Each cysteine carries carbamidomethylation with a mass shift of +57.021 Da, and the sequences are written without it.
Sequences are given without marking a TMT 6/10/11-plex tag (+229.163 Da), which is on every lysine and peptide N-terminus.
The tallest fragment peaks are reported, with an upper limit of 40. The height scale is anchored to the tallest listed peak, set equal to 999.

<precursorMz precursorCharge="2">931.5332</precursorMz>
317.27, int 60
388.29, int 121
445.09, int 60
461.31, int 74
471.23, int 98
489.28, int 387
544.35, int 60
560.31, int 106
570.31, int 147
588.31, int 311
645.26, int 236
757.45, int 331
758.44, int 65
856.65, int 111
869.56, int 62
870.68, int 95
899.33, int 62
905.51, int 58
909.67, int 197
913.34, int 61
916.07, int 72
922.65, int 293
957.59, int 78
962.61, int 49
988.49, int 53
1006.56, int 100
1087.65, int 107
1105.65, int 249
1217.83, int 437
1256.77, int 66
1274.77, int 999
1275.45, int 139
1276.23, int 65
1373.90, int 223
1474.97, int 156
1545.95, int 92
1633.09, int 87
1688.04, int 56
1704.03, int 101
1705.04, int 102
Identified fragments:
757.45 → y7
856.65 → y8
957.59 → y9
1217.83 → y11
1274.77 → y12
1373.90 → y13
1474.97 → y14
1545.95 → y15
317.27 → b1
388.29 → b2
489.28 → b3
588.31 → b4
645.26 → b5
905.51 → b7
1006.56 → b8
1105.65 → b9
1688.04 → b15
1256.77 → y12-H2O
471.23 → b3-H2O
570.31 → b4-H2O
988.49 → b8-H2O
1087.65 → b9-H2O
461.31 → a3
560.31 → a4
922.65 → parent-H2O^2
758.44 → y7 iso1
Leading candidate: SATVGPYTVPSTILAR
P(correct): 99%
PTMs: only the fixed ones
Measured neutral mass: 1861.052 Da
Peptide ends: one end was not made by the enzyme
Stretches of unproven order: P6-Y7, P10-A15

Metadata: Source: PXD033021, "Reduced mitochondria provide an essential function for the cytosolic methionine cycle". Origin (species): Paratrimastix pyriformis. Proteolysis: trypsin. Acquisition details: instrument Orbitrap Fusion, fragmentation CID. Fragment m/z values are accurate only to about 0.5.